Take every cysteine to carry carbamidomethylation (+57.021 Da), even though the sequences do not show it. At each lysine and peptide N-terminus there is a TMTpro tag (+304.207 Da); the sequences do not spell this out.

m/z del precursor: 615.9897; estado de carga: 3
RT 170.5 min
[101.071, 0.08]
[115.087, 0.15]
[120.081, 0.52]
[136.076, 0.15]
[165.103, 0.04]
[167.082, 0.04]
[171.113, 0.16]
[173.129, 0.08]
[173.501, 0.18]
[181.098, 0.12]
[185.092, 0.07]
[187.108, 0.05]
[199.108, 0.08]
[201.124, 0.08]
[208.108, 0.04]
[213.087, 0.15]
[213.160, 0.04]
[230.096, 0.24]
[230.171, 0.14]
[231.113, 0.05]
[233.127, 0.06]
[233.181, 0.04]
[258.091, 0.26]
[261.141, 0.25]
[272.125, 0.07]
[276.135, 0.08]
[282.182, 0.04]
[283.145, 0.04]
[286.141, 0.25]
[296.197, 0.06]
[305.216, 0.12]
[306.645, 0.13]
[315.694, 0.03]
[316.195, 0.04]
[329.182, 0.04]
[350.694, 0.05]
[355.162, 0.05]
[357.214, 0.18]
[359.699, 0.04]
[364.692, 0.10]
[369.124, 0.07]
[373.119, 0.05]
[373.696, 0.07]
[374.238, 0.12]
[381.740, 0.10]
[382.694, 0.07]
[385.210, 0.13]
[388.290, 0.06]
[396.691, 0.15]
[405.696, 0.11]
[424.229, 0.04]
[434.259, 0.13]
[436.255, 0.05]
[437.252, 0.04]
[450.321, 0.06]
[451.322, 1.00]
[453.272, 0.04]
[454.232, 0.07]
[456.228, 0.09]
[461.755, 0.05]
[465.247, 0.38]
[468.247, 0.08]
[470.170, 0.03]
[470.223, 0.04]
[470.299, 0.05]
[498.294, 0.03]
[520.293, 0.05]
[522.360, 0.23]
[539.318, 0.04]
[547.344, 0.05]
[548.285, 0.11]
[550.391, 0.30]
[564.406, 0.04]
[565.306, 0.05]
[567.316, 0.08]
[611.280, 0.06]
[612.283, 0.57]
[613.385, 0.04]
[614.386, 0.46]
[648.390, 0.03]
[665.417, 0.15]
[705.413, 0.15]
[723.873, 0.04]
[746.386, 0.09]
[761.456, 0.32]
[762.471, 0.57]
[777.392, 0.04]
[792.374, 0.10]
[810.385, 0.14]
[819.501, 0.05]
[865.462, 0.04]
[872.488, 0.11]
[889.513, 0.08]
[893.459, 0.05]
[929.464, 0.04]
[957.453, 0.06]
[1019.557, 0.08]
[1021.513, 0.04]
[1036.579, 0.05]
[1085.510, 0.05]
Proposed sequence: CM(+15.99)PTFQFYK
Probability: 0.99
PTMs: oxidation on M2 | Formula: C73[13C]14H130N14[15N]4O21S2 | Theoretical neutral mass: 1844.9450 Da | Share of listed intensity explained: 39% | Backbone bonds with an ion: 7 of 8 | Protein: Thioredoxin (Txn, P10639) | Residues: 73-81 | Stretches of unproven order: P3-T4
Ion assignments:
* 101.071 = imm(Q)
* 120.081 = imm(F)
* 136.076 = imm(Y)
* 305.216 = intact tag
* 437.252 = a1
* 451.322 = y1
* 465.247 = b1
* 548.285 = b2-64
* 612.283 = b2
* 614.386 = y2
* 746.386 = b4-64
* 761.456 = y3
* 792.374 = b4-18
* 810.385 = b4
* 872.488 = y4-17
* 889.513 = y4
* 893.459 = b5-64
* 929.464 = a5
* 957.453 = b5
* 1019.557 = y5-17
* 1021.513 = b6-64
* 1036.579 = y5
* 1085.510 = b6

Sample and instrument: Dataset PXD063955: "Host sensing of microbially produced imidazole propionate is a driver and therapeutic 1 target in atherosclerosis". Organism(s): Mus musculus. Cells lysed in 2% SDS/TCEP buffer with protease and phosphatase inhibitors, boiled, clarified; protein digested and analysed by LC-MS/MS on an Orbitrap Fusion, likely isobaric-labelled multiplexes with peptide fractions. The protease used was trypsin. Acquired on Orbitrap Fusion with HCD.